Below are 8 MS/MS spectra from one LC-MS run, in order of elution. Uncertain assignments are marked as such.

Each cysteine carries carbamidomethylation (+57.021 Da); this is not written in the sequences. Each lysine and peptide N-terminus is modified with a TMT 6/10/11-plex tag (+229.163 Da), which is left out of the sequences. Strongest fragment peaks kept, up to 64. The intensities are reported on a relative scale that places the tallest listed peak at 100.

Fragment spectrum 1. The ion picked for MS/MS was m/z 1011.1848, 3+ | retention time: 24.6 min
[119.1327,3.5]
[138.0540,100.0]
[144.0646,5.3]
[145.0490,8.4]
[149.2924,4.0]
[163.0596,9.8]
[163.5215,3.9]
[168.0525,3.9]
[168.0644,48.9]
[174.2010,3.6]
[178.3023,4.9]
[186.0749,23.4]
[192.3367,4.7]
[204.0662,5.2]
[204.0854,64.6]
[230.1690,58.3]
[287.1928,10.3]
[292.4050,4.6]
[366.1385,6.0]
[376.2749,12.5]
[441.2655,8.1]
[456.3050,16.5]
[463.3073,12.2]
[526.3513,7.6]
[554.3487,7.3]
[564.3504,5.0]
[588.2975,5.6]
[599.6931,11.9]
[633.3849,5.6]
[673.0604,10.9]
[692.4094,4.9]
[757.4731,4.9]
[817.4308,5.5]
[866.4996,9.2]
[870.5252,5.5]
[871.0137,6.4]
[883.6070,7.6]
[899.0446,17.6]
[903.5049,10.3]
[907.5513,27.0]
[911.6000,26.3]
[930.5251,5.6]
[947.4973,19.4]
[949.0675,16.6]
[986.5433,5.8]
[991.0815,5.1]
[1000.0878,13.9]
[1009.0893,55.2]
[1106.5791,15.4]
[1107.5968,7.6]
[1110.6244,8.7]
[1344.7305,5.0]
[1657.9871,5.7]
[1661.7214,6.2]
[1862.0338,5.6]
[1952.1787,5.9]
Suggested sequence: GPGIKPN[Glycan:HexNAc2Hex5]QTSK selected as M+1 (confidence 0.90)
Peak identities: HexNAc fragment oxonium (138.05) | HexNAc oxonium (204.09) | intact tag (230.17) | Y1(2+) (1009.09) | HexNAc-2H2O oxonium (168.06) | Y0(2+) (907.55) | b5 (911.60) | HexNAc-H2O oxonium (186.07) | b5(2+) (456.31) | y1 (376.27) | y2 (463.31) | Y1(3+) (673.06) | b1 (287.19) | y6 (903.50) | Y2(2+) (1110.62) | b3 (441.27) | a5 (883.61) | a4 (526.35) | b4 (554.35) | HexHexNAc oxonium (366.14) | HexNAc fragment oxonium (144.06) | y3 (564.35) | y4 (692.41)

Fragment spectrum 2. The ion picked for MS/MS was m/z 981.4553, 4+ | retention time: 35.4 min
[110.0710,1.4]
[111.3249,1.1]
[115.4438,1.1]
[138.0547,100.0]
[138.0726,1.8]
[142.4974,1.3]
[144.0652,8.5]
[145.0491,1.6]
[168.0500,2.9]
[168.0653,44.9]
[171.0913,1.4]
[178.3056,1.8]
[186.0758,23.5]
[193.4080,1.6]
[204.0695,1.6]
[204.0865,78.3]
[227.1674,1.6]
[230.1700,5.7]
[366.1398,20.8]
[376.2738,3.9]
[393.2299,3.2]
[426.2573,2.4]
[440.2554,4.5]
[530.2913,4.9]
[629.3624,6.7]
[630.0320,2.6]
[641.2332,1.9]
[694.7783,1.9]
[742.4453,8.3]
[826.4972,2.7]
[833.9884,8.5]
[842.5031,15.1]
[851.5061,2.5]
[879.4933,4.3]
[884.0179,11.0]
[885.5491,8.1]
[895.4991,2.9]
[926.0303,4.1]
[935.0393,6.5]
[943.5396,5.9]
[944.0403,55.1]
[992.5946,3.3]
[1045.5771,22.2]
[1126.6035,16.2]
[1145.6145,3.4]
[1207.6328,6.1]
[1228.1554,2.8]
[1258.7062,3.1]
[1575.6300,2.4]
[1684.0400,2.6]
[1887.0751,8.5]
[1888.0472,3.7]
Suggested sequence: YHVLHINTTK carrying about 2239 Da of N-glycan of unsettled composition (confidence 0.90)
Peak identities: HexNAc fragment oxonium (138.05) | HexNAc oxonium (204.09) | Y1(2+) (944.04) | HexNAc-2H2O oxonium (168.07) | HexNAc-H2O oxonium (186.08) | Y2(2+) (1045.58) | HexHexNAc oxonium (366.14) | Y3(2+) (1126.60) | Y0(2+) (842.50) | HexNAc fragment oxonium (144.07) | Y1 (1887.08) | b4 (742.45) | b3 (629.36) | Y4(2+) (1207.63) | intact tag (230.17) | b2 (530.29) | b5(2+) (440.26) | b5 (879.49) | y1 (376.27) | b6 (992.59) | b1 (393.23) | a5 (851.51) | H immonium (110.07)

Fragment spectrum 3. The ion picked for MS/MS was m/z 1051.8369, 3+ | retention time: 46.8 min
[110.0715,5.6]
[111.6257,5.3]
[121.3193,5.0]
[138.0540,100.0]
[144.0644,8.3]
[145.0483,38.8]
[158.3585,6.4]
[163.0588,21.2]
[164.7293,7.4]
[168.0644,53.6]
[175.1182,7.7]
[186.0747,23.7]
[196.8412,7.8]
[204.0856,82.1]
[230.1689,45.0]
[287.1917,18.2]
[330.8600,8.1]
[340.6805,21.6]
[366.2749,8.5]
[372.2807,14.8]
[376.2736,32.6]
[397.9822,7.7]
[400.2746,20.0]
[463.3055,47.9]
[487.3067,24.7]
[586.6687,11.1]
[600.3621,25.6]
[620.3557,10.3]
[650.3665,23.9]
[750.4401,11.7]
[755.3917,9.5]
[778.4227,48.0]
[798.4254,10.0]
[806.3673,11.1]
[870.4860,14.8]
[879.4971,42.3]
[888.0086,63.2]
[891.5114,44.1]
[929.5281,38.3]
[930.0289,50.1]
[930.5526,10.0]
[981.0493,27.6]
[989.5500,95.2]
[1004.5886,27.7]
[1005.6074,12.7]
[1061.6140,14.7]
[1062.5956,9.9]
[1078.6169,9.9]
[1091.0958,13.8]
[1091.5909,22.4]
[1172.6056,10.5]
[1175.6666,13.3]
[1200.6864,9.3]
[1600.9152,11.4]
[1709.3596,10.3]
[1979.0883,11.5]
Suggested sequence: GISYQLIGNHSK carrying about 1378 Da of N-glycan of unsettled composition (confidence 0.90)
Peak identities: HexNAc fragment oxonium (138.05) | Y1(2+) (989.55) | HexNAc oxonium (204.09) | Y0(2+) (888.01) | HexNAc-2H2O oxonium (168.06) | b5 (778.42) | y2 (463.31) | intact tag (230.17) | b6 (891.51) | y1 (376.27) | b7 (1004.59) | y3 (600.36) | b3 (487.31) | b4 (650.37) | HexNAc-H2O oxonium (186.07) | Y2(2+) 13C (1091.59) | b2 (400.27) | b1 (287.19) | a2 (372.28) | b8 (1061.61) | Y2(2+) (1091.10) | b9 (1175.67) | HexNAc fragment oxonium (144.06) | H immonium (110.07)

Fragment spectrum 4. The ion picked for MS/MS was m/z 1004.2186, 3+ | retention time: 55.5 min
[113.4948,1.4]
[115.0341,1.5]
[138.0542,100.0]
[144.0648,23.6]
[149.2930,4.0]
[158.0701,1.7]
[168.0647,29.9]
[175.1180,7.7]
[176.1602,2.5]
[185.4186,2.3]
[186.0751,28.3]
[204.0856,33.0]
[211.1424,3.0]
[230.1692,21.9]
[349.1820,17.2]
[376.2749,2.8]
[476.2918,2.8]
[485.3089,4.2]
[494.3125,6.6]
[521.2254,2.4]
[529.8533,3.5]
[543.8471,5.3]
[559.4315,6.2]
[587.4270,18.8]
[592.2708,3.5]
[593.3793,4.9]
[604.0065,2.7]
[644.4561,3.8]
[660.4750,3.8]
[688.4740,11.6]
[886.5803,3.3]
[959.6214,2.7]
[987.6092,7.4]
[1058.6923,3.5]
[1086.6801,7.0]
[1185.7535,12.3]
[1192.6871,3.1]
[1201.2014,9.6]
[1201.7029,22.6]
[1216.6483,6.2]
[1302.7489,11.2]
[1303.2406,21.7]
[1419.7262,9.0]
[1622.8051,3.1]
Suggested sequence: KTPTTVVPLISTIAGDSSR + O-linked sugar of composition HexNAc3 (+609.238 Da) (site open) (confidence 0.90)
Peak identities: HexNAc fragment oxonium (138.05) | HexNAc oxonium (204.09) | HexNAc-2H2O oxonium (168.06) | HexNAc-H2O oxonium (186.08) | HexNAc fragment oxonium (144.06) | Y0(2+) 13C (1201.70) | intact tag (230.17) | Y1(2+) 13C (1303.24) | b1 (587.43) | y3 (349.18) | b7 (1185.75) | b2 (688.47) | Y1(2+) (1302.75) | Y0(2+) (1201.20) | y1 (175.12) | b5 (987.61) | b6 (1086.68) | b5(2+) (494.31) | y12 (1216.65) | a1 (559.43) | b6(2+) (543.85) | b7(2+) (593.38) | b5-H2O(2+) (485.31) | a2 (660.48) | y6 (592.27) | a6 (1058.69) | b4 (886.58) | int. PL (211.14) | a5 (959.62) | y5 (521.23)

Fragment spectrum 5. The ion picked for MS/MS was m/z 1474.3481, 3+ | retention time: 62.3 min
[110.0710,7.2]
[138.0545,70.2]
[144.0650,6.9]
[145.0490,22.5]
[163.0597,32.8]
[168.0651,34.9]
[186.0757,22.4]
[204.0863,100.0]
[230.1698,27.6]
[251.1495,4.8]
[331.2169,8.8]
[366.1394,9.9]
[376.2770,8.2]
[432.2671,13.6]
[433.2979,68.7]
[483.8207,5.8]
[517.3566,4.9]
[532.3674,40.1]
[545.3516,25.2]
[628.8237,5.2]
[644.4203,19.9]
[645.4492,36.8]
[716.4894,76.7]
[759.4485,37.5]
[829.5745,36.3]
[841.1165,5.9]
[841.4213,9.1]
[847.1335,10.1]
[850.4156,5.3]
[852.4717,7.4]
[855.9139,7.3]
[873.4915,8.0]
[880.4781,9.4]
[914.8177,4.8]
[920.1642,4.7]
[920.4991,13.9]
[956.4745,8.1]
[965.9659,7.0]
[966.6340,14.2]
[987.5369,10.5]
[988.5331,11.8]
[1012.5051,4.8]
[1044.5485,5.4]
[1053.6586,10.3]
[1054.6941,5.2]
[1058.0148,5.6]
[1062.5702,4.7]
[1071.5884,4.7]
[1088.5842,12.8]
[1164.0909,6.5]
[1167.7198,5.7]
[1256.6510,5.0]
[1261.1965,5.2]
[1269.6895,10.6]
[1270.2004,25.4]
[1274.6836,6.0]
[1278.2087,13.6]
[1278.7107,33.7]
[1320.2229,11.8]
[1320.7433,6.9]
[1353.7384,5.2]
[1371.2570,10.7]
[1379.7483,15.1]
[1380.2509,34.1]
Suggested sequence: no confident match

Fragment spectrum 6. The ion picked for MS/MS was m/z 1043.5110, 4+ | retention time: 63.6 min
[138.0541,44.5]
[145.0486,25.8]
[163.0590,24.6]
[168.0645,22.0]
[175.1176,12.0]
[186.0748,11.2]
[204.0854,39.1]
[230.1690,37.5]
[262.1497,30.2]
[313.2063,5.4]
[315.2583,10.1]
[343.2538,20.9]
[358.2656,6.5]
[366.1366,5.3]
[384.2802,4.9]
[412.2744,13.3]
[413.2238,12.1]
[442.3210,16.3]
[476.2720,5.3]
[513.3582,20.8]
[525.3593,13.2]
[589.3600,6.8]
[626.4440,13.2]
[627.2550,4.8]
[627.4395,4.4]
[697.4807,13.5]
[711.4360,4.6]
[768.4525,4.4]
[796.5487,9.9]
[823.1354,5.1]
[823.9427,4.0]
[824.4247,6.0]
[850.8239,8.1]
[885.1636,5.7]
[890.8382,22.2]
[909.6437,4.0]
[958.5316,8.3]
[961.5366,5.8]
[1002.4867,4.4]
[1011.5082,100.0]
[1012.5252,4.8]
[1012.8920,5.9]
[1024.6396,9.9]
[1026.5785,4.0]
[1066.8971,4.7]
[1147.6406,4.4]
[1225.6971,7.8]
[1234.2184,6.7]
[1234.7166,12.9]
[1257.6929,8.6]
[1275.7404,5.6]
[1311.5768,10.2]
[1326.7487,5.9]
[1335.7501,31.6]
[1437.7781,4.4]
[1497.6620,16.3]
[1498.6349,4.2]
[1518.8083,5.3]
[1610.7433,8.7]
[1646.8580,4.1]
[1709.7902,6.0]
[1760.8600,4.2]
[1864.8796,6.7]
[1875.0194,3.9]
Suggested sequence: LVAIAVIDEKN[Glycan:HexNAc2Hex8]TSLEHTR selected as M+1 (confidence 0.90)
Peak identities: HexNAc fragment oxonium (138.05) | HexNAc oxonium (204.09) | intact tag (230.17) | Y1(2+) (1335.75) | Y1(3+) (890.84) | HexNAc-2H2O oxonium (168.06) | b1 (343.25) | b3 (513.36) | b2 (442.32) | b5 (697.48) | b4 (626.44) | Y0(2+) 13C (1234.72) | y3 (413.22) | y1 (175.12) | HexNAc-H2O oxonium (186.07) | a1 (315.26) | b6 (796.55) | Y2(3+) (958.53) | Y0(2+) (1234.22) | HexHexNAc oxonium (366.14)

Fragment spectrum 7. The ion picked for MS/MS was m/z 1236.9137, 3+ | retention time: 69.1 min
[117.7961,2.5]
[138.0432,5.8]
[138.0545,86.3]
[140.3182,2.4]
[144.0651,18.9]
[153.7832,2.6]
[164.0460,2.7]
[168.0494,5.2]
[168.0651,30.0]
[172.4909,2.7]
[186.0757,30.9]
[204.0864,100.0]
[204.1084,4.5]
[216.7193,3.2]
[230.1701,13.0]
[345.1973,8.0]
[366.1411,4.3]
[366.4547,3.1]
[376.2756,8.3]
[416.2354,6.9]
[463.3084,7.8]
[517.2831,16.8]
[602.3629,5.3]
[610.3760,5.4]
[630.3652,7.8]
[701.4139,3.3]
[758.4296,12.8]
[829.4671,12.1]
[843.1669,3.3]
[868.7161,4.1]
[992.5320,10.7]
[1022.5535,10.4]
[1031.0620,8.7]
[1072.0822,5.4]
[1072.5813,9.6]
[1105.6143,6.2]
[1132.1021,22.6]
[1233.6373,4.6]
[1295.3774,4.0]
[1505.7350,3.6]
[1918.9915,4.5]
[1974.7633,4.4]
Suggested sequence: DATIQAYLSSGNFSK, glycosylated (about 1648 Da of glycan, composition uncertain), taking the precursor as the M+1 isotope peak (confidence 0.90)
Peak identities: HexNAc oxonium (204.09) | HexNAc fragment oxonium (138.05) | HexNAc-H2O oxonium (186.08) | HexNAc-2H2O oxonium (168.07) | Y1(2+) (1132.10) | HexNAc fragment oxonium (144.07) | b3 (517.28) | intact tag (230.17) | b5 (758.43) | b6 (829.47) | b7 (992.53) | y1 (376.28) | b1 (345.20) | y2 (463.31) | b4 (630.37) | b2 (416.24) | b8 (1105.61) | y3 (610.38) | Y2(2+) (1233.64) | HexHexNAc oxonium (366.14)

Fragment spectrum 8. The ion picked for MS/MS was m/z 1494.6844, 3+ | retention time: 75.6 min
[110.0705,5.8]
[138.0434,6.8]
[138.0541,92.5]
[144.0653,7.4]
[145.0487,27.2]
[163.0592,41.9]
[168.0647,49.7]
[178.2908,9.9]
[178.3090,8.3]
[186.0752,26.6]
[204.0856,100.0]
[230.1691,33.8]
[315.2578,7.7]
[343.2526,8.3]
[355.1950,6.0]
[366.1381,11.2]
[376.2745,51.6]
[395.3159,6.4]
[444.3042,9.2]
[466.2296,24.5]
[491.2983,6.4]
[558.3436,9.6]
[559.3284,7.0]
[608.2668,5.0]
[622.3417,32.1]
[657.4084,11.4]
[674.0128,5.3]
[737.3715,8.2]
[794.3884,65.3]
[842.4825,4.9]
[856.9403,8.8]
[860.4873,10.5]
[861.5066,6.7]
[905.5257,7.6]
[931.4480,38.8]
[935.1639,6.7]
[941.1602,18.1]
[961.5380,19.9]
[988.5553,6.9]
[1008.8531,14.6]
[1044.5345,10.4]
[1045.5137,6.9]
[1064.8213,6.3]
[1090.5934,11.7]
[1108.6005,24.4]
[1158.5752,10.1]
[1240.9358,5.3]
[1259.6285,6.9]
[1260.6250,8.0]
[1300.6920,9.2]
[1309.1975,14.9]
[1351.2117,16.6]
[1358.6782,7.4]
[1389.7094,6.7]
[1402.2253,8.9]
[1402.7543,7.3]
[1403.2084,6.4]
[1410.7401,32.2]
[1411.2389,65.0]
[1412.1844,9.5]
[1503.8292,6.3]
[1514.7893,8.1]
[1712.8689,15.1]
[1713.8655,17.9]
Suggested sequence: LTN[Glycan:HexNAc2Hex9]VTFPTGVVTNLHGDMDK (confidence 0.90)
Peak identities: HexNAc oxonium (204.09) | HexNAc fragment oxonium (138.05) | y5 (794.39) | Y1(2+) 13C (1411.24) | y1 (376.27) | HexNAc-2H2O oxonium (168.06) | y6 (931.45) | intact tag (230.17) | Y1(2+) (1410.74) | y3 (622.34) | HexNAc-H2O oxonium (186.08) | y6(2+) (466.23) | y14 13C (1713.87) | y14 (1712.87) | Y0(2+) (1309.20) | b4 (657.41) | HexHexNAc oxonium (366.14) | y7 (1044.53) | y8 (1158.58) | b3 (558.34) | b2 (444.30) | y14(2+) (856.94) | b1 (343.25) | y4 (737.37) | y12 (1514.79) | y9 13C (1260.63) | a1 (315.26) | b6 (905.53) | y10 (1358.68) | HexNAc fragment oxonium (144.07) | y9 (1259.63) | y2 (491.30) | int. PTGV (355.20) | H immonium (110.07)

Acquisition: Species listed for the study: Homo sapiens and Mus musculus. Recorded for this sample: method: TMT isobaric labelling, high pH reversed-phase fractionation, nanoLC-MS/MS DDA; fraction: fraction 3. Protease: trypsin. Ion dissociation was performed by HCD.